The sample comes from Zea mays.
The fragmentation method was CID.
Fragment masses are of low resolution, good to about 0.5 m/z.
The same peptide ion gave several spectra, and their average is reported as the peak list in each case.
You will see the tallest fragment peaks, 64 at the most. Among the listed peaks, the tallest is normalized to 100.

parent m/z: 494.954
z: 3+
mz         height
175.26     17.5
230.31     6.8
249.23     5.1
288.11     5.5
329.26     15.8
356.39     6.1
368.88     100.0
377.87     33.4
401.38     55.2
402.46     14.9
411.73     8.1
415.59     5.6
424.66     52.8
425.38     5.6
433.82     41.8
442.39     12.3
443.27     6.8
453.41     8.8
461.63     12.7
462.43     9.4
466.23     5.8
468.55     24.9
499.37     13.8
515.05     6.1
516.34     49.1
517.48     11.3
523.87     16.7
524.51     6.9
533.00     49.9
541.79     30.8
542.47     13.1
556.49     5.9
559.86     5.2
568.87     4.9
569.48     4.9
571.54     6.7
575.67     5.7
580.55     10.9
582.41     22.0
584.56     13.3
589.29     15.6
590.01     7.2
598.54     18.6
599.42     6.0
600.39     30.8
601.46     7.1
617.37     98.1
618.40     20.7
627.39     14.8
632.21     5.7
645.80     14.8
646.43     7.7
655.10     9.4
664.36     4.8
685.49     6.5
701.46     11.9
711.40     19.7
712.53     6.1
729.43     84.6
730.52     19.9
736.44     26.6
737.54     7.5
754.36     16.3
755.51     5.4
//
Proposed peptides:
  [TMT6plex]-VIGTEHTDIIR (99%)
Elemental formula: C62[13C]4H112N17[15N]O20 | Share of listed intensity explained: 63% | Cleavages seen: 9 of 10 | Protein: Sucrose synthase 1 (SH-1, P04712)
Peak annotations: 617.37 y5, 729.43 b5, 401.38 y3, 533.00 b8-18^2, 516.34 y4, 433.82 b6^2, 377.87 y6^2, 541.79 b8^2, 600.39 b4, 736.44 y6-18, 582.41 b4-18, 618.40 y5 iso1, 730.52 b5 iso1, 711.40 b5-18, 598.54 b9^2, 175.26 y1, 754.36 y6, 329.26 b1, 589.29 b9-18^2, 402.46 y3 iso1, 499.37 b3, 442.39 y7^2 or b2, 517.48 y4 iso1, 655.10 b10^2, 737.54 y6-18 iso1, 601.46 b4 iso1, 712.53 b5-18 iso1, 755.51 y6 iso1